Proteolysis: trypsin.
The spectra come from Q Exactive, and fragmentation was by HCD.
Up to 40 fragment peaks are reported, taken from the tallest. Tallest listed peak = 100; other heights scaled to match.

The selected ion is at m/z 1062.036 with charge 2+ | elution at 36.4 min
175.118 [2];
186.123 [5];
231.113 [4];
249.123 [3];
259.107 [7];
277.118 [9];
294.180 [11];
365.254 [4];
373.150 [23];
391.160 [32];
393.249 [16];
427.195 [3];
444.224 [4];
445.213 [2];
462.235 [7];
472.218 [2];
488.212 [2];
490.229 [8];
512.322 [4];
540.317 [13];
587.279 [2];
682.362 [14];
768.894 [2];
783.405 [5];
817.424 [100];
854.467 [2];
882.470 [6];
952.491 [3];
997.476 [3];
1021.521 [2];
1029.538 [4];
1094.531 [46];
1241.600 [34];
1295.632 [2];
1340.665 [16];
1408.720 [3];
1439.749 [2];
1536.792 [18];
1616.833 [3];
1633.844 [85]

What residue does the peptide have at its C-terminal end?
R, that is, arginine.

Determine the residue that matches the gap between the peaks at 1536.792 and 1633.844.
For a gap of 97.052, the match is proline (P), with residue mass 97.053.

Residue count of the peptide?
It has 20 residues.

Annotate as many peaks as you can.
175.118 [y1] | 682.362 [y6] | 997.476 [y10] | 1094.531 [y11] | 1241.600 [y12] | 1340.665 [y13] | 1439.749 [y14] | 1536.792 [y15] | 768.894 [y15^2] | 1633.844 [y16] | 817.424 [y16^2] | 277.118 [b2] | 391.160 [b3] | 490.229 [b4] | 587.279 [b5] | 783.405 [b7] | 882.470 [b8] | 1029.538 [b9] | 259.107 [b2-H2O] | 373.150 [b3-H2O] | 472.218 [b4-H2O] | 249.123 [a2] | 462.235 [a4] | 294.180 [int VPP] | 393.249 [int VPPV] | 540.317 [int PPVVF]

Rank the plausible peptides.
{"EFNVPPVVFPSGGNPGPQQR": "confident, 99%"}